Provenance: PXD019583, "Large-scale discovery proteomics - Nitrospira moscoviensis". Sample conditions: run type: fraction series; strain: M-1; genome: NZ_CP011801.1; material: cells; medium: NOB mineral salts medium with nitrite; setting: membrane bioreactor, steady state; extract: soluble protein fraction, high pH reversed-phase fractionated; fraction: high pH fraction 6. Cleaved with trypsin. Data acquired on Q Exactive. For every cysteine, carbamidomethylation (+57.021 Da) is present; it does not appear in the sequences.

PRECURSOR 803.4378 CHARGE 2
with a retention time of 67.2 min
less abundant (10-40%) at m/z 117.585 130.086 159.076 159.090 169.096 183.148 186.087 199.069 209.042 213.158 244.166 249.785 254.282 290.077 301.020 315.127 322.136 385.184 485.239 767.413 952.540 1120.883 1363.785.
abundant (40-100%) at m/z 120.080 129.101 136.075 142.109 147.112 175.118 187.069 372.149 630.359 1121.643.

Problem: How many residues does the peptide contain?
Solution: Number of residues: 15.

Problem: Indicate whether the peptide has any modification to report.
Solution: No reportable modification.

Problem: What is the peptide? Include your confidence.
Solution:
#1 DAQGLAVLAHPTWVK - 99%

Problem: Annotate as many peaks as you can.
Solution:
147.11 → y1
630.36 → y5
767.41 → y6
1121.64 → y10
187.07 → b2
315.13 → b3
372.15 → b4
485.24 → b5
129.10 → y1-H2O
130.09 → y1-NH3
159.08 → a2
385.18 → int(PTW)
159.09 → Imm-W